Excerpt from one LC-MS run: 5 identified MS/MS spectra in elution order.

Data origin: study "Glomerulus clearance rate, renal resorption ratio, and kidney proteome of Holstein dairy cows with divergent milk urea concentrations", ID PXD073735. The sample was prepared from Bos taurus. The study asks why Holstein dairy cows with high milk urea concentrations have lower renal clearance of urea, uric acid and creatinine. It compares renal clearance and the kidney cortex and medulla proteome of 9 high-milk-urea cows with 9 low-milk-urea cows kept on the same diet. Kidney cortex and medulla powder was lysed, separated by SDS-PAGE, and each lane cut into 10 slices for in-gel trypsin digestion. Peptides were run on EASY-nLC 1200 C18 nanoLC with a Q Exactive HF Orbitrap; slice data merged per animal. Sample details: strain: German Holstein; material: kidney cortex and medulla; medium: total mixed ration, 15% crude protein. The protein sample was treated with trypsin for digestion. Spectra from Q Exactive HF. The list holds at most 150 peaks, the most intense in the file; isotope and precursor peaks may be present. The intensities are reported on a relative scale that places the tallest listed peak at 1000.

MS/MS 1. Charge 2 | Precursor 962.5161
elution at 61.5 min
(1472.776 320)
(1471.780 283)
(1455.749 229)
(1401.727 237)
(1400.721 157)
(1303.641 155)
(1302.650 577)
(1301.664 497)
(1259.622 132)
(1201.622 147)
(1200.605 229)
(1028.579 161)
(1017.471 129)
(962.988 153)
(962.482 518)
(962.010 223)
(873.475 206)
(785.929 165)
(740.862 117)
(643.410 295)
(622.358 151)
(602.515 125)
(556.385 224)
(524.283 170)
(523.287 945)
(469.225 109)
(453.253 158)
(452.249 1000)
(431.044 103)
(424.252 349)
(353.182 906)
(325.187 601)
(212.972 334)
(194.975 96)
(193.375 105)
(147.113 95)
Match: TPRQNAIYC[Propionamide]LAVASAFK
Match confidence: 0.90
Alternatives: nothing close
Marked peaks: 147.113 is y1; 452.249 is y4; 523.287 is y5; 622.358 is y6; 1302.650 is b11; 1401.727 is b12; 1472.776 is b13; 1455.749 is b13-17; 453.253 is y4 M+1

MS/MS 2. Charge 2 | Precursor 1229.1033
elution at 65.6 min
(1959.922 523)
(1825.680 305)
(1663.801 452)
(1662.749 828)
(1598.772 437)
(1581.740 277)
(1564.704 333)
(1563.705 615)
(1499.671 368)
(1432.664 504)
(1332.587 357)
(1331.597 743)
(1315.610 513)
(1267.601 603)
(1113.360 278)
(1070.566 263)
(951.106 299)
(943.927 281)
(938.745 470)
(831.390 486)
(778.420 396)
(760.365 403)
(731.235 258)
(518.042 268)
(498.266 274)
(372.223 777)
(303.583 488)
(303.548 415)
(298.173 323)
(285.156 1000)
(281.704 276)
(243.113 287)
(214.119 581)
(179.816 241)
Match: VNAVNPTVVMTPM[Oxidation]GQAAWSDPQK
Match confidence: 0.85
Alternatives: something else [0.15]
Marked peaks: 372.223 is y3; 760.365 is y6; 831.390 is y7; 1331.597 is y12; 1432.664 is y13; 1563.705 is y14; 1662.749 is y15; 1959.922 is y18; 214.119 is b2; 285.156 is b3; 498.266 is b5; 1267.601 is y12-64; 778.420 is b8-17; 298.173 is internal PTV; 1564.704 is y14 M+1

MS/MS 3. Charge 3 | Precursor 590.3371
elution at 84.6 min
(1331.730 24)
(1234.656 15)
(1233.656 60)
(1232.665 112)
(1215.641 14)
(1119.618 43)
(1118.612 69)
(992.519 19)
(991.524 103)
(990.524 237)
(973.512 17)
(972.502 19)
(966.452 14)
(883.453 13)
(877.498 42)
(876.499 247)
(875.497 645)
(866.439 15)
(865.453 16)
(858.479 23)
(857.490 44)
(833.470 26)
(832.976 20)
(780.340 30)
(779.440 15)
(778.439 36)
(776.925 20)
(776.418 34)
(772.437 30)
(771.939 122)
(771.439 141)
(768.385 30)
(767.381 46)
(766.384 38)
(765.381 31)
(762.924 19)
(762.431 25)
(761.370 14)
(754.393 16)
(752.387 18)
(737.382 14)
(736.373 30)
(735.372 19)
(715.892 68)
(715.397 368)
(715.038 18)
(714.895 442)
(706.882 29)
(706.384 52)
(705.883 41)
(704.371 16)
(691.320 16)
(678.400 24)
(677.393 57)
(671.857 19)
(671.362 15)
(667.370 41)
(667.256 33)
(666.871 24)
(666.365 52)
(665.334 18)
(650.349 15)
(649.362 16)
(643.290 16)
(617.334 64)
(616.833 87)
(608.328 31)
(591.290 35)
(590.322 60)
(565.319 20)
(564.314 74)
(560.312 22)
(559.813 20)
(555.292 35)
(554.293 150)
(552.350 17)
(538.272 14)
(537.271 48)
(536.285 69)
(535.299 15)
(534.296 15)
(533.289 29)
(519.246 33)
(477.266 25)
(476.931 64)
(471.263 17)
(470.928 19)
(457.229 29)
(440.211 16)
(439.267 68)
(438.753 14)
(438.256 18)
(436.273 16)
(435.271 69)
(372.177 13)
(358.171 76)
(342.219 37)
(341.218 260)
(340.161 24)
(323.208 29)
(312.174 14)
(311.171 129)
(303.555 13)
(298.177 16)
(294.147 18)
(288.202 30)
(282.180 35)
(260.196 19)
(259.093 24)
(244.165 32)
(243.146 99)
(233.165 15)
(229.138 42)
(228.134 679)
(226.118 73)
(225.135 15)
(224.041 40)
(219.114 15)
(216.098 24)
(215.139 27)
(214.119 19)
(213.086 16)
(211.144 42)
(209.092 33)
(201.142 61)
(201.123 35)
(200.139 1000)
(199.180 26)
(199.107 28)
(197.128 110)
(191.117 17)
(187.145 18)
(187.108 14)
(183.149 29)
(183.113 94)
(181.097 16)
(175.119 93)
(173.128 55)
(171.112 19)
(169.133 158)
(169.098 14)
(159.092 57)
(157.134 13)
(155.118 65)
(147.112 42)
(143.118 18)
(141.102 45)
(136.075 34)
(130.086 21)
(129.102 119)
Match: NIIPVNKDPTLEFLR
Match confidence: 0.99
Alternatives: nothing close
Marked peaks: 175.119 is y1; 288.202 is y2; 435.271 is y3; 564.314 is y4; 677.393 is y5; 778.439 is y6; 875.497 is y7; 438.256 is y7(2+); 990.524 is y8; 1118.612 is y9; 559.813 is y9(2+); 1232.665 is y10; 616.833 is y10(2+); 1331.730 is y11; 666.365 is y11(2+); 714.895 is y12(2+); 476.931 is y12(3+); 771.439 is y13(2+); 228.134 is b2; 341.218 is b3; 857.490 is y7-18; 858.479 is y7-17; 972.502 is y8-18; 1215.641 is y10-17; 608.328 is y10-17(2+); 705.883 is y12-18(2+); 706.384 is y12-17(2+); 762.431 is y13-18(2+); 323.208 is b3-18; 200.139 is a2; 169.133 is internal PV-28; 171.112 is internal PT-28; 181.097 is internal PT-18; 183.149 is internal IP-28; 187.145 is internal TL-28; 197.128 is internal PV; 199.107 is internal PT; 211.144 is internal IP; 213.086 is internal DP; 214.119 is internal VN; 215.139 is internal TL; 243.146 is internal NK; 311.171 is internal PVN; 358.171 is internal NKD; 439.267 is internal PVNK; 554.293 is internal PVNKD; 201.142 is a2 M+1; 229.138 is b2 M+1; 312.174 is internal PVN M+1; 342.219 is b3 M+1; 436.273 is y3 M+1; 477.266 is y12(3+) M+1; 555.292 is internal PVNKD M+1; 560.312 is y9(2+) M+1; 565.319 is y4 M+1; 617.334 is y10(2+) M+1; 666.871 is y11(2+) M+1; 678.400 is y5 M+1; 706.882 is y12-17(2+) M+1; 715.397 is y12(2+) M+1; 715.892 is y12(2+) M+2; 771.939 is y13(2+) M+1; 772.437 is y13(2+) M+2; 779.440 is y6 M+1; 876.499 is y7 M+1; 877.498 is y7 M+2; 973.512 is y8-18 M+1; 991.524 is y8 M+1; 1119.618 is y9 M+1

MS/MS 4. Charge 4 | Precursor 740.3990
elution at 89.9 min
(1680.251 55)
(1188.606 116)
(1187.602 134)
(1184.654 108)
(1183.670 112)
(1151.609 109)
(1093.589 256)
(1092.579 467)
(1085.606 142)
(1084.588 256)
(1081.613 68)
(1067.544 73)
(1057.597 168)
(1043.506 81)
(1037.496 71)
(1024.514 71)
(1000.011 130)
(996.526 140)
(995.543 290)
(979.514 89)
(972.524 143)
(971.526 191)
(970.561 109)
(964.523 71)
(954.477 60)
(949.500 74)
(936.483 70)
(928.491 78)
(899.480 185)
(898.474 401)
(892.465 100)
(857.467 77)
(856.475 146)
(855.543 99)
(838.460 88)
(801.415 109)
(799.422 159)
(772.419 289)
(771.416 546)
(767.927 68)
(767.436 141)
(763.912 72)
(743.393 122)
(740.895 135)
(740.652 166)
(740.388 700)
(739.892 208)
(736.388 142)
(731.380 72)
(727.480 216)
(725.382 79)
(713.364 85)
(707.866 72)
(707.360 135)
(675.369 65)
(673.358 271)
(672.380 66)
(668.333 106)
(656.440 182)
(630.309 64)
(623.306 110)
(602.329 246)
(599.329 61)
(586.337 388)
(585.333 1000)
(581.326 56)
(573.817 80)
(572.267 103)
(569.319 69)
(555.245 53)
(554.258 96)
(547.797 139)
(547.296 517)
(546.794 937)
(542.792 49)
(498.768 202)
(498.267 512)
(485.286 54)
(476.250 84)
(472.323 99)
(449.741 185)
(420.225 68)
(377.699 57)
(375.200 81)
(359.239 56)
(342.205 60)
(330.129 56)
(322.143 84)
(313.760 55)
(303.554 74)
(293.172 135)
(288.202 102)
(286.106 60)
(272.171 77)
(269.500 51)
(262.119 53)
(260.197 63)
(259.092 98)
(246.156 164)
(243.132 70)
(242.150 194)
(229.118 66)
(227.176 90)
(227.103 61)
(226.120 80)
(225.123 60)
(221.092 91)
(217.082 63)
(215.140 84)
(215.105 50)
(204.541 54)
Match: LLGSDGSLLLDVLQLAEEPPPQAGQELR
Match confidence: 0.90
Alternatives: nothing close
Marked peaks: 288.202 is y2; 602.329 is y5; 673.358 is y6; 801.415 is y7; 898.474 is y8; 449.741 is y8(2+); 498.267 is y9(2+); 1092.579 is y10; 546.794 is y10(2+); 227.176 is b2; 630.309 is b7; 743.393 is b8; 856.475 is b9; 1084.588 is b11; 1183.670 is b12; 725.382 is b8-18; 838.460 is b9-18; 330.129 is internal AEE; 342.205 is internal LLD; 420.225 is internal PPPQ; 498.768 is y9(2+) M+1; 547.296 is y10(2+) M+1; 547.797 is y10(2+) M+2; 899.480 is y8 M+1; 1093.589 is y10 M+1

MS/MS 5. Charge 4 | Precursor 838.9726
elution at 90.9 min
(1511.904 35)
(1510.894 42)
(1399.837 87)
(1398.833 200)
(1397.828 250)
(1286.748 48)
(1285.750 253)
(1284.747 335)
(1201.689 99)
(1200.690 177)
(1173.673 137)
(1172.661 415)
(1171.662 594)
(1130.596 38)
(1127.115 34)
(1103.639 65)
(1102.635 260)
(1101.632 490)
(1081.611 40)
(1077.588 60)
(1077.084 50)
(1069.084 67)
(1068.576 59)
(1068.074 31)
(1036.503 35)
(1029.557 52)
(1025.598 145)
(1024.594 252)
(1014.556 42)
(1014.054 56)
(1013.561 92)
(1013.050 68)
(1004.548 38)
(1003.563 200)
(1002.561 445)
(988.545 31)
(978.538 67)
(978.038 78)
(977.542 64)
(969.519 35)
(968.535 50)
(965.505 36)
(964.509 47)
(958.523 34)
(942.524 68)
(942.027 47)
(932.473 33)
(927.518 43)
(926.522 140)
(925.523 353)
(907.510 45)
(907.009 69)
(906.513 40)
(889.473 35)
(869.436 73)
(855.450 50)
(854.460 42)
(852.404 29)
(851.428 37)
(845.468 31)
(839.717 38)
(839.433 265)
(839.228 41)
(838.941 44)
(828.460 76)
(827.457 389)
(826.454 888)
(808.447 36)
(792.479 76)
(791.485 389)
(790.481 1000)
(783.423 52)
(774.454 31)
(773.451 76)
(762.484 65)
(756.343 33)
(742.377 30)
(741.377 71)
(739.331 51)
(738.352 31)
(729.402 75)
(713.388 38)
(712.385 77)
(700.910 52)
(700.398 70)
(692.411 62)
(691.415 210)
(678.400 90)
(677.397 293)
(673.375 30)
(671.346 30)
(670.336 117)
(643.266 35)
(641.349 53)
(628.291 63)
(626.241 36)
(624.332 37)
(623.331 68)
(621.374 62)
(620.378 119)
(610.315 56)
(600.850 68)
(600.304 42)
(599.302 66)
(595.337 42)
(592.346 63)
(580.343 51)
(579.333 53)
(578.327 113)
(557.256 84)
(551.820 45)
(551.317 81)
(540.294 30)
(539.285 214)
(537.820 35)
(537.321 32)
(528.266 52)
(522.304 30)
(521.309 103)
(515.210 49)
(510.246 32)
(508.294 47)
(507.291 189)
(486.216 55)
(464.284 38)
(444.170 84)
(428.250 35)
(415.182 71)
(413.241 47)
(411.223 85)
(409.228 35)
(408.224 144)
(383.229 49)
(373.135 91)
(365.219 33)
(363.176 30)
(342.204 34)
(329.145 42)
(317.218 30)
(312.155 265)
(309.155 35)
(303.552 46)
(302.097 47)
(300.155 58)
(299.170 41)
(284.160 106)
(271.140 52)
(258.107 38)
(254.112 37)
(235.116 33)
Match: LPPNVVAVPDVVQAAADADILIFVVPHQFIGK
Match confidence: 0.99
Alternatives: nothing close
Marked peaks: 317.218 is y3; 464.284 is y4; 592.346 is y5; 729.402 is y6; 826.454 is y7; 925.523 is y8; 1024.594 is y9; 342.204 is y9(3+); 1171.662 is y10; 1284.747 is y11; 1397.828 is y12; 1510.894 is y13; 906.513 is y16(2+); 942.027 is y17(2+); 977.542 is y18(2+); 1013.050 is y19(2+); 1077.084 is y20(2+); 521.309 is b5; 620.378 is b6; 691.415 is b7; 790.481 is b8; 1002.561 is b10; 1101.632 is b11; 1200.690 is b12; 712.385 is y6-17; 968.535 is y18-18(2+); 1004.548 is y19-17(2+); 1068.074 is y20-18(2+); 1068.576 is y20-17(2+); 773.451 is b8-17; 762.484 is a8; 258.107 is internal AAD; 271.140 is internal QAA; 299.170 is internal VQA; 300.155 is internal ADI; 302.097 is internal DAD; 309.155 is internal PPN; 312.155 is internal VPD; 329.145 is internal AAAD; 363.176 is internal PHQ; 373.135 is internal ADAD; 408.224 is internal PPNV; 411.223 is internal VPDV; 413.241 is internal ADIL; 415.182 is internal DADI; 507.291 is internal PPNVV; 510.246 is internal PHQF; 539.285 is internal PDVVQ; 578.327 is internal PPNVVA; 580.343 is internal PNVVAV; 610.315 is internal PDVVQA; 623.331 is internal PHQFI; 409.228 is internal PPNV M+1; 508.294 is internal PPNVV M+1; 579.333 is internal PPNVVA M+1; 624.332 is internal PHQFI M+1; 713.388 is y6-17 M+1; 774.454 is b8-17 M+1; 791.485 is b8 M+1; 827.457 is y7 M+1; 828.460 is y7 M+2; 907.009 is y16(2+) M+1; 907.510 is y16(2+) M+2; 926.522 is y8 M+1; 927.518 is y8 M+2; 942.524 is y17(2+) M+1; 978.038 is y18(2+) M+1; 978.538 is y18(2+) M+2; 1003.563 is b10 M+1; 1025.598 is y9 M+1; 1069.084 is y20-17(2+) M+1; 1077.588 is y20(2+) M+1; 1102.635 is b11 M+1; 1103.639 is b11 M+2; 1172.661 is y10 M+1; 1173.673 is y10 M+2; 1201.689 is b12 M+1; 1285.750 is y11 M+1; 1286.748 is y11 M+2; 1398.833 is y12 M+1; 1399.837 is y12 M+2; 1511.904 is y13 M+1